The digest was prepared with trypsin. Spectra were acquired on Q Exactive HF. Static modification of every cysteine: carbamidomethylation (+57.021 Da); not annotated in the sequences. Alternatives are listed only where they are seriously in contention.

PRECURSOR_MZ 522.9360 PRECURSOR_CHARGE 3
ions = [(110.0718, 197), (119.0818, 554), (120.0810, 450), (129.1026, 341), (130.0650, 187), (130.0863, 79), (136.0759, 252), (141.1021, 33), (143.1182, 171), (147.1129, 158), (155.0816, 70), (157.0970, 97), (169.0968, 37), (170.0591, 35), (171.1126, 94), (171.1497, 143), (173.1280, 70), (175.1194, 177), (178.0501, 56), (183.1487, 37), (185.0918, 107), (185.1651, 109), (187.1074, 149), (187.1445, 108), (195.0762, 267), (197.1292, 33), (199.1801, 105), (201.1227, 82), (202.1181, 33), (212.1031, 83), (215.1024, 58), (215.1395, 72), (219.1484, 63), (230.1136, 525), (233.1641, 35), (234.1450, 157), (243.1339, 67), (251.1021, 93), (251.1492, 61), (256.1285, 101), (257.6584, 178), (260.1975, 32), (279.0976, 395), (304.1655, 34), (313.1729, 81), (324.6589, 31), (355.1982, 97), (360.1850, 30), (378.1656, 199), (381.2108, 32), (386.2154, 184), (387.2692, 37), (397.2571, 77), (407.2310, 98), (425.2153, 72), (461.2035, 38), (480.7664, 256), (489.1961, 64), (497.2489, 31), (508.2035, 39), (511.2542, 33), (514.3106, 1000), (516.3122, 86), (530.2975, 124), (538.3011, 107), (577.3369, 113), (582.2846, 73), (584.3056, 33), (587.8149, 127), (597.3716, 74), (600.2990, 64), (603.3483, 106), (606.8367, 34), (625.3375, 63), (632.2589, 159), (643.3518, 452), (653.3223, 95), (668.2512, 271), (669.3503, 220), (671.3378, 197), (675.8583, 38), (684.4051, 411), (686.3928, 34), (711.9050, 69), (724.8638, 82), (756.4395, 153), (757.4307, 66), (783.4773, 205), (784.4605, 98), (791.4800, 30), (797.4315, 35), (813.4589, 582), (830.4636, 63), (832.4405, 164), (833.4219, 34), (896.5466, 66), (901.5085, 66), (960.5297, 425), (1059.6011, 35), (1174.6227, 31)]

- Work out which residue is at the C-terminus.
  K, lysine.

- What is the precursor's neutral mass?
  The expression (m/z − 1.00728) × 3 evaluates to 1565.786 Da.

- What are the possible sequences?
  TQYDVFGLEPNRK
Certainty: firm, 99%

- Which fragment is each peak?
  y1+: 147.1129
y4+: 514.3106
y4++: 257.6584
y5+: 643.3518
y6+: 756.4395
y7+: 813.4589
y7++: 407.2310
y8+: 960.5297
y8++: 480.7664
y9+: 1059.6011
y9++: 530.2975
y10+: 1174.6227
y10++: 587.8149
y11++: 669.3503
b2+: 230.1136
b4+: 508.2035
y1-H2O+: 129.1026
y1-NH3+: 130.0863
y5-H2O+: 625.3375
y5-H2O++: 313.1729
y12-NH3++: 724.8638
b2-H2O+: 212.1031
a2+: 202.1181
int GL-CO: 143.1182
int GL: 171.1126
int DV-CO: 187.1074
int DV: 215.1024
int LE-CO: 215.1395
int LE: 243.1339
int YD-CO: 251.1021
int YD: 279.0976
int VFG: 304.1655
int YDV: 378.1656
int EPNR: 497.2489
imm F: 120.0810
imm Y: 136.0759
Likely interfering peptide: SPAVSSAALVSTVHLK, charge 3, m/z 522.97; its peaks: b2+ 185.0918, b3+ 256.1285, y2+ 260.1975, b4+ 355.1982, y3+ 397.2571, y5+ 597.3716, b7+ 600.2990, b8+ 671.3378, y6+ 684.4051, y7+ 783.4773